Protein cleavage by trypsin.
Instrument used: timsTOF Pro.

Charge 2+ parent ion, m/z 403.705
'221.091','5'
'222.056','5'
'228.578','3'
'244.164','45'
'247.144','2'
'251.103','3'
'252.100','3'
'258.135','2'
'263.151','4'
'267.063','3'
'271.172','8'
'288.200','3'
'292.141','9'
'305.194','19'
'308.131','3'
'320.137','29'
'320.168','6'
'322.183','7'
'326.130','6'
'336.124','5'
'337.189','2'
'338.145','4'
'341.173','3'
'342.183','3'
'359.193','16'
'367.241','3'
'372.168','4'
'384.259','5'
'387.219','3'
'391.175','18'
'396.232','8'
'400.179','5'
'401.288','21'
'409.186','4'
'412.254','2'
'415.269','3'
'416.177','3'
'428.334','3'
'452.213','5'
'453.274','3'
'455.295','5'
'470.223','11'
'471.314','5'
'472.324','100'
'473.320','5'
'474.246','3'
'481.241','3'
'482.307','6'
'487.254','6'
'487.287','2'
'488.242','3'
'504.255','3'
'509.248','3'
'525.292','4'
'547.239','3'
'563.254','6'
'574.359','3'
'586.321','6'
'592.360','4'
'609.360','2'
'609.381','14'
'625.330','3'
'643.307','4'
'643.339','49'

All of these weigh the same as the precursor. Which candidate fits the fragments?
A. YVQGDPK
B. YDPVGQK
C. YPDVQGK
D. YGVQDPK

The answer is D.

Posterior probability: 0.99
Fragment assignments: y6 at 643.339 | y2 at 244.164 | y3 at 359.193 | y4-NH3 at 470.223 | y4 at 487.254 | y5 at 586.321 | b5 at 563.254 | b2 at 221.091 | y6-H2O at 625.330